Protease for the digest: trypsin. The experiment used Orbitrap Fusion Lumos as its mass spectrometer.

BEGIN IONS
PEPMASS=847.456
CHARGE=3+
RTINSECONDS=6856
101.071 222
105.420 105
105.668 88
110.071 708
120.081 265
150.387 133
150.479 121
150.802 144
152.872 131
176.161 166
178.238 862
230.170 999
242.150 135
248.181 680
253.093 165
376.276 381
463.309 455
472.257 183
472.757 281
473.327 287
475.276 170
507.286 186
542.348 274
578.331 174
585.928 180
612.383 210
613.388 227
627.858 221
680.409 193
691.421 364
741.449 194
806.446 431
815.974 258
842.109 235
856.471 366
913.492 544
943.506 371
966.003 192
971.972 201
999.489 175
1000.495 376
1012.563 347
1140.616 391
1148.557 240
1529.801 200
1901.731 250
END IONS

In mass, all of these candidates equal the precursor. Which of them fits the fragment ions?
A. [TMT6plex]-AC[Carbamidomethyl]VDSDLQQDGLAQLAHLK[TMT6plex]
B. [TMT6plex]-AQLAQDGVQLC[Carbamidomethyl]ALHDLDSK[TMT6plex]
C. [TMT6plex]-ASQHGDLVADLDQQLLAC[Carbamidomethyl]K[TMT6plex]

B, that is, [TMT6plex]-AQLAQDGVQLC[Carbamidomethyl]ALHDLDSK[TMT6plex]. b and y ion matches: 1 for A, 14 for B and 1 for C.

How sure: 99%
Peak identities:
  101.071 Imm-Q
  110.071 Imm-H
  230.170 cleaved tag
  242.150 internal QL
  253.093 internal HD
  376.276 y1
  463.309 y2
  472.257 y6²⁺
  542.348 b3
  578.331 y3
  613.388 b4
  691.421 y4
  741.449 b5
  806.446 y5
  856.471 b6
  913.492 b7
  943.506 y6
  1012.563 b8
  1140.616 b9